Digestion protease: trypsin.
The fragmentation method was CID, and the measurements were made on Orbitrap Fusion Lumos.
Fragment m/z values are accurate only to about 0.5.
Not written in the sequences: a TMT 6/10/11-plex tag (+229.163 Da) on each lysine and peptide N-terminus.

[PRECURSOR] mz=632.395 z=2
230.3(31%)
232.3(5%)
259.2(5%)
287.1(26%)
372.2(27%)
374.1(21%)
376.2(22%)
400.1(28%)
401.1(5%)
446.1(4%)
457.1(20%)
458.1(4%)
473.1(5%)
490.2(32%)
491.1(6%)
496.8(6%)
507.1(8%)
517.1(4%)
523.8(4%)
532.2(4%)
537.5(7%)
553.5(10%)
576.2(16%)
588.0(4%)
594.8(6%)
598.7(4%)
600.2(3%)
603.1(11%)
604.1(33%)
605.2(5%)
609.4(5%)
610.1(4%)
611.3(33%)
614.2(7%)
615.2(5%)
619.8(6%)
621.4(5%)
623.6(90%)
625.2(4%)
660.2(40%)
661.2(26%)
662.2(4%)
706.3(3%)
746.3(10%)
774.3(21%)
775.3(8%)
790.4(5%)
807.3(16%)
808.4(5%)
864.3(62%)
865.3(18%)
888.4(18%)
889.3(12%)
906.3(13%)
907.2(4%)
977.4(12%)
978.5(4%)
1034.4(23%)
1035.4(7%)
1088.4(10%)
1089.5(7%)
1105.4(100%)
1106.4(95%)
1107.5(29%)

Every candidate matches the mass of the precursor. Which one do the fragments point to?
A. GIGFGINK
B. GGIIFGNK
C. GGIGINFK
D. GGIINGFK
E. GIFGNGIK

A
Ion types: b and y; matched: 14 for A, 8 for B, 7 for C, 7 for D and 9 for E.

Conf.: 99%
Interpreted peaks:
m/z 623.6: precursor-H2O++
m/z 864.3: y6
m/z 660.2: y4
m/z 604.1: b4
m/z 490.2: y2
m/z 400.1: b2
m/z 372.2: a2
m/z 287.1: b1
m/z 376.2: y1
m/z 774.3: b6
m/z 457.1: b3
m/z 865.3: y6 13C
m/z 888.4: b7
m/z 807.3: y5
m/z 576.2: a4
m/z 889.3: b7 13C
m/z 977.4: y7
m/z 603.1: y3
m/z 746.3: a6
m/z 775.3: b6 13C
m/z 491.1: y2 13C
m/z 401.1: b2 13C
m/z 473.1: y2-NH3
m/z 808.4: y5 13C
m/z 605.2: b4 13C
m/z 978.5: y7 13C
m/z 458.1: b3 13C